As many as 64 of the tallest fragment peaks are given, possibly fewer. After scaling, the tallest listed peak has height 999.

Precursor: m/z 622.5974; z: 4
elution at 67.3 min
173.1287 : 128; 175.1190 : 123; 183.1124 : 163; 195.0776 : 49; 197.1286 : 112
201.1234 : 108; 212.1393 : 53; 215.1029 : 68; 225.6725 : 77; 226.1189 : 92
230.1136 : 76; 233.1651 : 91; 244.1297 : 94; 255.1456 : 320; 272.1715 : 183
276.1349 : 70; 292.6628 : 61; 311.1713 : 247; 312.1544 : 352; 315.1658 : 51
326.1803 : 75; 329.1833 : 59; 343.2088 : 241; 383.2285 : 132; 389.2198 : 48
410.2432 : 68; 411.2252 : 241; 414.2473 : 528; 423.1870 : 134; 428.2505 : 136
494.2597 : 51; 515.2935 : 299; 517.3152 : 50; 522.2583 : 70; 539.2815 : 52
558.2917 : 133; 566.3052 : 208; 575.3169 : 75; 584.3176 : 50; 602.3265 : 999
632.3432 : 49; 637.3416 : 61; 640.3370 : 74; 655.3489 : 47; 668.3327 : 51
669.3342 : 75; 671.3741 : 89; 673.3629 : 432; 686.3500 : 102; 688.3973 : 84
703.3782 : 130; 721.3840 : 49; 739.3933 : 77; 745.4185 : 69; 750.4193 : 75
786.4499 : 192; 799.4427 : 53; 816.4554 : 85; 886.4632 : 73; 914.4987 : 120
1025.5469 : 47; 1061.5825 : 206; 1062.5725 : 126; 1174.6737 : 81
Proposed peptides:
  VTQPVDVFIADKLFQLASTAAPR	0.98
Mass error: +2.9 ppm
Matched intensity: 76%
Bond coverage: 16 of 22
From protein: 2-C-methyl-D-erythritol 4-phosphate cytidylyltransferase (ispD, A0ABY6I547)
Fragment assignments: 602.3265 y6, 414.2473 y4, 673.3629 y7, 312.1544 b3-NH3, 255.1456 y2-NH3, 515.2935 y5, 311.1713 b3-H2O, 411.2252 int. PVDV, 343.2088 y3, 1061.5825 y10, 786.4499 y8, 272.1715 y2, 183.1124 b2-H2O, 428.2505 int. IADK, 558.2917 int. PVDVF, 173.1287 a2, 175.1190 y1, 914.4987 y9, 197.1286 int. PV, 201.1234 b2, 244.1297 int. DK, 226.1189 int. QP, 671.3741 int. PVDVFI, 1174.6737 y11, 739.3933 b7, 230.1136 int. TQ, 326.1803 y3-NH3, 640.3370 b6, 886.4632 b8, 276.1349 int. FQ, 215.1029 int. VD, 292.6628 y6-H2O^2, 329.1833 b3, 315.1658 int. ADK, 517.3152 int. KLFQ, 584.3176 y6-H2O, 721.3840 b7-H2O, 389.2198 int. LFQ, 655.3489 y7-H2O

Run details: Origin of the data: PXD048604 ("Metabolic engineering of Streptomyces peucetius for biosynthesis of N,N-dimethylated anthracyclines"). Sample origin: Streptomyces peucetius subsp. caesius. Digestion was done with trypsin. Spectra were acquired by HCD fragmentation; the instrument was Q Exactive HF.